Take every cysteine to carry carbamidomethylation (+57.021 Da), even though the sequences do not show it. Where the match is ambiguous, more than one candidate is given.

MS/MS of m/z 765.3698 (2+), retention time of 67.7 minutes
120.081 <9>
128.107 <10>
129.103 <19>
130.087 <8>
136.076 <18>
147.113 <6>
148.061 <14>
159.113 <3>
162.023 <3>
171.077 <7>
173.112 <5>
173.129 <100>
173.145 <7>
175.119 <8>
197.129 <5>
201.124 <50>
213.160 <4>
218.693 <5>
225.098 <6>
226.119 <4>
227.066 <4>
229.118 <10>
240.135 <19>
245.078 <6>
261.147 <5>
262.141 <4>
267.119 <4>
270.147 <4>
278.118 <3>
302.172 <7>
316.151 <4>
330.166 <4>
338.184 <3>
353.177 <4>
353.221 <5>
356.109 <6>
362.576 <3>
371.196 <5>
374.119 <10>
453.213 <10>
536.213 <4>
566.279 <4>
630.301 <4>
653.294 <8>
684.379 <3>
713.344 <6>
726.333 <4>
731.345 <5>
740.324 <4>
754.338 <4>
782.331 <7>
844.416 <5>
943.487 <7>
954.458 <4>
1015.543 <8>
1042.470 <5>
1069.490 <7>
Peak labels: y1 +E 148.061, y2 +L 261.147, y6 713.344, y9 +EEA 1042.470, b2 +TV 201.124, b3 +T 302.172, b9 954.458, b4-18 371.196, a2 173.129, int SVE 316.151, int HSL 338.184, int HSLD 453.213
Shortlist:
1. TVTSVEEAHSLDLE (prob. 99%)
Modified residues: none | Calculated mass: 1528.7257 Da | Explained intensity: 43% | Bonds covered: 7 of 13 | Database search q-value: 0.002 | Protein match: LysR-family transcriptional regulator (hexA, B4EZD2) | Residues: 292-305 | Organism: Proteus mirabilis | Measured neutral mass: 1528.725 Da

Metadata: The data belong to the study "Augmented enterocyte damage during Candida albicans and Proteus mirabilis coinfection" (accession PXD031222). The study covers Candida albicans and Proteus mirabilis HI4320. The study asks why coinfection of enterocytes with Candida albicans and Proteus mirabilis causes more host cell damage than either microbe alone. For proteomics, P. mirabilis was grown in plain cell culture medium (KBM) or in Candida-conditioned KBM (CCM) for 5 h. Bacterial pellets (proteome) and supernatants (secretome) were analysed to compare hemolysin HpmA abundance. Conditions of this sample: strain: HI4320; medium: KBM cell culture medium; treatment: none (unconditioned medium); time: 5 h. Proteolysis: trypsin. Measured on Q Exactive HF.